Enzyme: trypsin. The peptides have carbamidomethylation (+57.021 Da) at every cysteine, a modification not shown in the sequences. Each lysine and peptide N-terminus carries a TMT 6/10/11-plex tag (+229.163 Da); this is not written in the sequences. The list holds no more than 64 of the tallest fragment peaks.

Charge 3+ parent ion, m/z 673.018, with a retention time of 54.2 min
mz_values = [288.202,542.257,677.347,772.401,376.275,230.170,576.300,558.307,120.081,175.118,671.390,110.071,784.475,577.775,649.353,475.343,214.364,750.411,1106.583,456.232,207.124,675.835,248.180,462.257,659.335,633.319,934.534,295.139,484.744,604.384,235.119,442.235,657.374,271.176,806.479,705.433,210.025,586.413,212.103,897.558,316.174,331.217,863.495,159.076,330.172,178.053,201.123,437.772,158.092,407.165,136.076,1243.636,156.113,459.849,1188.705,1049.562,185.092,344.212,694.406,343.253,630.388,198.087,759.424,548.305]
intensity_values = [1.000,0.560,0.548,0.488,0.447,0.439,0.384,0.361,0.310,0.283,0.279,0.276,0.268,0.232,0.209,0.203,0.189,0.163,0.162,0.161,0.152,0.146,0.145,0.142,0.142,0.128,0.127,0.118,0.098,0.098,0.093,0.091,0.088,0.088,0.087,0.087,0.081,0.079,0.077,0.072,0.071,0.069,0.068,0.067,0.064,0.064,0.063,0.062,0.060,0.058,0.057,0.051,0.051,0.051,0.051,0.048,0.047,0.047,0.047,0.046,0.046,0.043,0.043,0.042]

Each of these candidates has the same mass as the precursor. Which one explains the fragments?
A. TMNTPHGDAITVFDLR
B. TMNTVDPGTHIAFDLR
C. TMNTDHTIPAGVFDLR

Choice A, TMNTPHGDAITVFDLR. For the b and y ions, the match counts are 16 for A, 6 for B and 6 for C.

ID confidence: near certain
Fragment annotation: 110.071 = imm H, 120.081 = imm F, 158.092 = y1-NH3, 175.118 = y1, 201.123 = int(TV), 207.124 = int(PH-CO), 230.170 = whole tag, 235.119 = int(PH), 271.176 = y2-NH3, 288.202 = y2, 331.217 = b1, 407.165 = int(PHGD), 456.232 = b6 2+, 462.257 = b2, 484.744 = b7 2+, 542.257 = b8 2+, 548.305 = a3, 576.300 = b3, 577.775 = b9 2+, 649.353 = a4, 659.335 = b4-H2O, 675.835 = b11-H2O 2+, 677.347 = b4, 750.411 = y6, 863.495 = y7, 934.534 = y8, 1049.562 = y9, 1106.583 = y10, 1243.636 = y11